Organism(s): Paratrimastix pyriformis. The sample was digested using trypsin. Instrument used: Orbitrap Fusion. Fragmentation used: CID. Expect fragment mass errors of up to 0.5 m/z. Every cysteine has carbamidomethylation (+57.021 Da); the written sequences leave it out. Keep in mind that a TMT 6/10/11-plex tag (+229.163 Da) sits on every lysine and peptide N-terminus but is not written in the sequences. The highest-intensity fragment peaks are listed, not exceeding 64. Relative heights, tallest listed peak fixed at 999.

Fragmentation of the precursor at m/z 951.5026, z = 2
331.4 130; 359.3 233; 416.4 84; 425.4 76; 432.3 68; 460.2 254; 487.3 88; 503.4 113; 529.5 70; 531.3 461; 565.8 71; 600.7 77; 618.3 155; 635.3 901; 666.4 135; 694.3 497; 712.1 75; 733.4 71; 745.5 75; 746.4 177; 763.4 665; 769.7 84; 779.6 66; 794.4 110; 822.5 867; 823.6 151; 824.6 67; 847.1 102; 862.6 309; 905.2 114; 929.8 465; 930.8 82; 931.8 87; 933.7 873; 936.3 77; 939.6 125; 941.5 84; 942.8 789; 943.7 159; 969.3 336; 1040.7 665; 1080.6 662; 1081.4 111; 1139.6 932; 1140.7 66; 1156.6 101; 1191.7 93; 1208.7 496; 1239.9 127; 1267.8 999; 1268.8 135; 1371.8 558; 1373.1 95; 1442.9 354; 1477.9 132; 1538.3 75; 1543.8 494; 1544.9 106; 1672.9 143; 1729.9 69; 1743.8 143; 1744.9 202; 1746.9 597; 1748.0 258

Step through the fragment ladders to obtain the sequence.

The uncharged mass of the precursor at m/z 951.5026 (2+) is 1900.991 Da.

The y-ion series, read from the C-terminus, with a start of 19.018 (water plus a proton):
y? 425.4: +406.4 = a gap (residues unknown)
y? 635.3: +209.9 = a gap consistent with L/I + P
y? 763.4: +128.1 = Q
y? 862.6: +99.2 = V
y? 933.7: +71.1 = A
y? 1080.6: +146.9 = F
y? 1208.7: +128.1 = Q
y? 1371.8: +163.1 = Y
y? 1442.9: +71.1 = A
y? 1543.8: +100.9 = T
Mass difference, last y ion to MH+: 358.2 = E with the terminal +229.16

The b ions, taken from the N-terminus, build up from a proton (1.007):
b1 359.3: +358.3 = E with the terminal +229.16
b2 460.2: +100.9 = T
b3 531.3: +71.1 = A
b4 694.3: +163.0 = Y
b5 822.5: +128.2 = Q
b6 969.3: +146.8 = F
b7 1040.7: +71.4 = A
b8 1139.6: +98.9 = V
b9 1267.8: +128.2 = Q
b11 1477.9: +210.1 = a gap consistent with L/I + P
Interval from the last b ion to the full peptide (MH+ less H2O): 406.1 = a gap (residues unknown)

What the steps support is ETAYQFAVQ[210.1][406.4]; they leave the rest open.

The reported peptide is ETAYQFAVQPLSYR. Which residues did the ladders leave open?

210.1: PL, 210.137 by calculation
406.4: SYR, 406.196 by calculation
Total: 1900.989 Da calculated, 1900.991 Da from the precursor.

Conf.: 0.99
Explained peaks: y3 425.4, y5 635.3, y6 763.4, y7 862.6, y8 933.7, y9 1080.6, y10 1208.7, y11 1371.8, y12 1442.9, y13 1543.8, b1 359.3, b2 460.2, b3 531.3, b4 694.3, b5 822.5, b6 969.3, b7 1040.7, b8 1139.6, b9 1267.8, b11 1477.9, y5-NH3 618.3, y6-H2O 745.5, y6-NH3 746.4, y10-NH3 1191.7, a1 331.4, a2 432.3, a3 503.4, a4 666.4, a5 794.4, a6 941.5, parent-H2O++ 942.8, b5 13C 823.6, y9 13C 1081.4, b8 13C 1140.7, b9 13C 1268.8, y13 13C 1544.9